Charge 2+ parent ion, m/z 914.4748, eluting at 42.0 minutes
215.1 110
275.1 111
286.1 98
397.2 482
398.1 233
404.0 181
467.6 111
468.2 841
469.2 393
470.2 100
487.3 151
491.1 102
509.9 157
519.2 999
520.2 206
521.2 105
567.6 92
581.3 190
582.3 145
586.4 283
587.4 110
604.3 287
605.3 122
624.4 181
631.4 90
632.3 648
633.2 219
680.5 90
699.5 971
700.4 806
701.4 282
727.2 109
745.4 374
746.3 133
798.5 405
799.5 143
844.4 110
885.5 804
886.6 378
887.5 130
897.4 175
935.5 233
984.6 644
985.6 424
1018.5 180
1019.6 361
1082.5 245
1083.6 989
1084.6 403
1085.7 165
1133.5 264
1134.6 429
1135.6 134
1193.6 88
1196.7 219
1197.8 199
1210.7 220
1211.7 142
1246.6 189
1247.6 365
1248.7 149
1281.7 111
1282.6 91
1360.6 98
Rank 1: (-17.03)-QYEDLIVVSPDVGGVVR (0.99)
Modified residues: cyclisation to pyroglutamate on the N-terminus
Calculated mass: 1826.9414 Da
Explained intensity: 49%
Backbone bonds with an ion: 11 of 16
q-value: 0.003
Measured neutral mass: 1826.935 Da
Fragment annotation: 275.1 [b2]; 404.0 [b3]; 487.3 [y5]; 491.1 [a4]; 519.2 [b4]; 520.2 [b4 13C]; 586.4 [y6]; 587.4 [y6 13C]; 604.3 [a5]; 632.3 [b5]; 633.2 [b5 13C]; 701.4 [y7]; 745.4 [b6]; 746.3 [b6 13C]; 798.5 [y8]; 799.5 [y8 13C]; 844.4 [b7]; 885.5 [y9]; 886.6 [y9 13C]; 984.6 [y10]; 985.6 [y10 13C]; 1083.6 [y11]; 1084.6 [y11 13C]; 1196.7 [y12]; 1197.8 [y12 13C]

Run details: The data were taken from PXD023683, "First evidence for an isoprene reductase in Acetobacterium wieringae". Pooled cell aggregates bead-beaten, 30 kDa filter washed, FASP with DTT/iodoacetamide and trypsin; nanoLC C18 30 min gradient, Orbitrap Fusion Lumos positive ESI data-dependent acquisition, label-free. The protein sample was treated with trypsin for digestion. Spectra were recorded on Orbitrap Fusion Lumos using HCD fragmentation. MS2 resolution: low (0.5 m/z tolerance).